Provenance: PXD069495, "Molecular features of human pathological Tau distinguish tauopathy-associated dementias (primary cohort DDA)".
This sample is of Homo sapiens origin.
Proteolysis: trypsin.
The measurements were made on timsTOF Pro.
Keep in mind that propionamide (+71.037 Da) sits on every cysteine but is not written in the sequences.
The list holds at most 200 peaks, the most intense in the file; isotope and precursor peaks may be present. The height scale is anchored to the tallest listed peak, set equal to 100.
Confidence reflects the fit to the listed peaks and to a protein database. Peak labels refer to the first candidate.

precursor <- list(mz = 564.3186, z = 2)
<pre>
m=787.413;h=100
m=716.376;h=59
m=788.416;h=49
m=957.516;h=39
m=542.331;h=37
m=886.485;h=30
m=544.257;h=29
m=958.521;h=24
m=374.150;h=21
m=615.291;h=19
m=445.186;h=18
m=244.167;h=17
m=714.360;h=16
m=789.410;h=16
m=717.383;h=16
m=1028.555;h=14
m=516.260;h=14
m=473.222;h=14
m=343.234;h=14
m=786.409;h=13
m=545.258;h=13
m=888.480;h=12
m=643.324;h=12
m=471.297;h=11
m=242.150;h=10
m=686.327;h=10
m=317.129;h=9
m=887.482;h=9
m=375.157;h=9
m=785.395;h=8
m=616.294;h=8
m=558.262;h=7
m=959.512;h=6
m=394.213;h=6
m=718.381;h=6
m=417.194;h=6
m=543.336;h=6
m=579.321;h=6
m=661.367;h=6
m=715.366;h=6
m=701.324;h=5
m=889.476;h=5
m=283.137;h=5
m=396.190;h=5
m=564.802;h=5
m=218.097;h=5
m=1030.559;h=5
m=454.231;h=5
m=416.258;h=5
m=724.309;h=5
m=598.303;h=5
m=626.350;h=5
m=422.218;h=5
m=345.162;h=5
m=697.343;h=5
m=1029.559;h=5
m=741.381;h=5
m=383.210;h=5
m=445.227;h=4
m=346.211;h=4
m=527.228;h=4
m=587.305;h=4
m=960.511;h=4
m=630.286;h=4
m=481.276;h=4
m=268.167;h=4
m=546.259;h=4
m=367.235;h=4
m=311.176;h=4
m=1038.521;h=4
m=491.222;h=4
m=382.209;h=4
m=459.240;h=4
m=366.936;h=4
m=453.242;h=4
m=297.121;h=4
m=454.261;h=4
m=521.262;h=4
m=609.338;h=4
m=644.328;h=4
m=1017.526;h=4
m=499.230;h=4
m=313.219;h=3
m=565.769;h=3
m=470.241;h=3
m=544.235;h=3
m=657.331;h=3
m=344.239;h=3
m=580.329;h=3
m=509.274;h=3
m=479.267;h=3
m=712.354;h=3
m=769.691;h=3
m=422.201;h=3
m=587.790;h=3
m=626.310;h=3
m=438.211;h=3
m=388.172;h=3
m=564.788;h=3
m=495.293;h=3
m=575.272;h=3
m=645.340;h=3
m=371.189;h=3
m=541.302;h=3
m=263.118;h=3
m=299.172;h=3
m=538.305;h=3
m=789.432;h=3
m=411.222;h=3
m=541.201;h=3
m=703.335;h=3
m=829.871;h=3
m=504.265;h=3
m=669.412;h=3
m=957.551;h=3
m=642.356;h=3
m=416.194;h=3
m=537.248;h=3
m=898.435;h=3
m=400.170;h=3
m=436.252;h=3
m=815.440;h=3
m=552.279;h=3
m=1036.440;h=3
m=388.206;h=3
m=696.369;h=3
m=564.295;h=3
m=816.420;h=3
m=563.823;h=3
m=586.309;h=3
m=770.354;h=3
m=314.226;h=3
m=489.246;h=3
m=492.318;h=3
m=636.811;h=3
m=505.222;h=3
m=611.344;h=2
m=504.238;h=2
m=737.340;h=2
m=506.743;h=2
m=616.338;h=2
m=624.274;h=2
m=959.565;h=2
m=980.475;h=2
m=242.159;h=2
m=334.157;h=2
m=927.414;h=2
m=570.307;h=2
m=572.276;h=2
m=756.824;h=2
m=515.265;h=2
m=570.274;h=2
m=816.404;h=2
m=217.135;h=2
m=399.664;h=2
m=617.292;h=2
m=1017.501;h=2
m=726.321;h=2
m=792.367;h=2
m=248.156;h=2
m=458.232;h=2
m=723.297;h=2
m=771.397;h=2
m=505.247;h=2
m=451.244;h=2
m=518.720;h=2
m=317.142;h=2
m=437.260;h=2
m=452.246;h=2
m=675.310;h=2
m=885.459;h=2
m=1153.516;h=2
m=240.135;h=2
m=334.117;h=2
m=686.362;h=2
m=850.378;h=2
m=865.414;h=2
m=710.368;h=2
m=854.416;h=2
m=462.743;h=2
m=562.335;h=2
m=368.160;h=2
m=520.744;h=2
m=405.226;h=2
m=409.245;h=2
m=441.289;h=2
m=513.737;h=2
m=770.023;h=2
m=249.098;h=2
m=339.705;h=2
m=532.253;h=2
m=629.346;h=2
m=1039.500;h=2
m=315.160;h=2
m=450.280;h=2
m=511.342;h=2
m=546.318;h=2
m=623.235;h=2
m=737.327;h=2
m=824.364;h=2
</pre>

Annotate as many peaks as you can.
244.167 [y2+ +PK], 343.234 [y3+ +V], 471.297 [y4+ +Q], 542.331 [y5+ +A], 716.376 [y6+ +C], 787.413 [y7+ +A], 394.213 [y7++], 886.485 [y8+ +V], 957.516 [y9+ +A], 479.267 [y9++], 1028.555 [y10+ +A], 242.150 [b3+ +VAA], 586.309 [b6+ +VAC], 657.331 [b7+ +A], 785.395 [b8+ +Q], 454.261 [y4-NH3+], 629.346 [a7+], 299.172 [int(AQV)], 317.129 [int(ACA)], 345.162 [int(VAC)], 374.150 [int(CAQ)], 416.194 [int(AVAC)], 445.186 [int(ACAQ)], 473.222 [int(CAQV)], 344.239 [y3+ M+1], 375.157 [int(CAQ) M+1], 543.336 [y5+ M+1], 717.383 [y6+ M+1], 718.381 [y6+ M+2], 788.416 [y7+ M+1], 887.482 [y8+ M+1], 958.521 [y9+ M+1], 1029.559 [y10+ M+1], 1030.559 [y10+ M+2]

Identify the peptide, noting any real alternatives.
VAAVACAQVPK
Chance of being right: 0.99

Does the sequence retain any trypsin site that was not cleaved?
No missed sites.

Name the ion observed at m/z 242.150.
The peak at m/z 242.150 belongs to b3+, i.e. the first 3 residues (VAA), charge 1+.

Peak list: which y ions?
y2, y3, y4, y5, y6, y7, y8, y9 and y10.

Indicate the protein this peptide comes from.
Methylcrotonoyl-CoA carboxylase beta chain, mitochondrial (MCCC2, Q9HCC0), residues 426 to 436.